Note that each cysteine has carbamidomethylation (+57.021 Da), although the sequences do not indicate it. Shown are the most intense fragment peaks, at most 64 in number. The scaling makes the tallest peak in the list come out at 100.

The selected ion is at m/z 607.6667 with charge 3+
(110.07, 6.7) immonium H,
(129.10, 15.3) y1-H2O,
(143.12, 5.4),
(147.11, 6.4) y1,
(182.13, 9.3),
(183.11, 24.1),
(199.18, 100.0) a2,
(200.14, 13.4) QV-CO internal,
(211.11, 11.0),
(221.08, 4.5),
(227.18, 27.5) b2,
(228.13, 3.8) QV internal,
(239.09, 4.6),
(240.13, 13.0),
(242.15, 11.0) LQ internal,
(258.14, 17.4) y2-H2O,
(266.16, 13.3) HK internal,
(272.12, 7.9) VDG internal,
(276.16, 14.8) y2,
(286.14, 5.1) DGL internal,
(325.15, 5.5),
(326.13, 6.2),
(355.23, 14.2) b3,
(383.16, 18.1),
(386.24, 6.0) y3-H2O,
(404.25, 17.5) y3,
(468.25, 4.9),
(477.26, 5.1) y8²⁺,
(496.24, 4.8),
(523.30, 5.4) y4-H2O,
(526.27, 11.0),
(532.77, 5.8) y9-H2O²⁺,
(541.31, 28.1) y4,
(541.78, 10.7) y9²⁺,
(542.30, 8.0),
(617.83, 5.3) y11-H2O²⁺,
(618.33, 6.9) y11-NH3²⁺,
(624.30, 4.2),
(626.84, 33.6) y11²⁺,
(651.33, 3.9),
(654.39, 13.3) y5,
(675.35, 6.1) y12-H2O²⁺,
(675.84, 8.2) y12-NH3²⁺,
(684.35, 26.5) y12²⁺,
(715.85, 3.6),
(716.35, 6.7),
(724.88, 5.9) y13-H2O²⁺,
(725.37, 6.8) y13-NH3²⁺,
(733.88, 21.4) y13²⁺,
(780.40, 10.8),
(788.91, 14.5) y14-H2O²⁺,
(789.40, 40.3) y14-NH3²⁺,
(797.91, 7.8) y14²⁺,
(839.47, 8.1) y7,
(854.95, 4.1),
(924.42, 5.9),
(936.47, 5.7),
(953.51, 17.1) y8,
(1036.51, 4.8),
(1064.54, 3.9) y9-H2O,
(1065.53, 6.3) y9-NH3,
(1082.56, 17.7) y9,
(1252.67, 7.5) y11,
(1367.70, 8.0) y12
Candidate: LLQVDGLENNALHKEK (firm)
Matched intensity: 77%
Bond coverage: 12 of 15
Protein: Endonuclease V (ENDOV, Q8N8Q3)
Neutral mass: 1819.978 Da

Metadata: Source organism: Homo sapiens. Protein cleavage by trypsin. Acquired with HCD fragmentation.